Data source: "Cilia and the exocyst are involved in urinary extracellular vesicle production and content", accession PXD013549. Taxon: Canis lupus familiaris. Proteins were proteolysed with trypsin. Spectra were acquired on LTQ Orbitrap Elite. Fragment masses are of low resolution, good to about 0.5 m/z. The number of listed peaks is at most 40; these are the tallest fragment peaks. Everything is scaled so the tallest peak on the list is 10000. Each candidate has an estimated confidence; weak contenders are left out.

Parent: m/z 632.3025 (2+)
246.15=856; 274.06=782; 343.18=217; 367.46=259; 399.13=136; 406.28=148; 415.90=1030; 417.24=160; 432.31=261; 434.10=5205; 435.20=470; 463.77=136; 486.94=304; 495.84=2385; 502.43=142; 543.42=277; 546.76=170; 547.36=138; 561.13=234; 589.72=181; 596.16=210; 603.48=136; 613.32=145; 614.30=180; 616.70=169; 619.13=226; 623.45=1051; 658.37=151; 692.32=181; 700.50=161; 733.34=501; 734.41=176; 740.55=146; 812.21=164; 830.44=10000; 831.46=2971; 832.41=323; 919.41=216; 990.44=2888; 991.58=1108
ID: C(+57.02)LC(+57.02)PPGFSGLR
Conf.: 0.99
PTMs: carbamidomethylation on C1 and carbamidomethylation on C3 | Monoisotopic mass: 1262.5900 Da | Intensity explained: 89% | Measured neutral mass: 1262.590 Da
Assigned peaks:
- 246.15: a2
- 274.06: b2
- 367.46: y7++
- 415.90: y8++
- 432.31: y4
- 434.10: b3
- 435.20: b3 isotope
- 486.94: y9-H2O++
- 495.84: y9++
- 543.42: y10-H2O++
- 623.45: p-H2O++
- 733.34: y7
- 734.41: y7 isotope
- 830.44: y8
- 831.46: y8 isotope
- 919.41: b8
- 990.44: y9
- 991.58: y9 isotope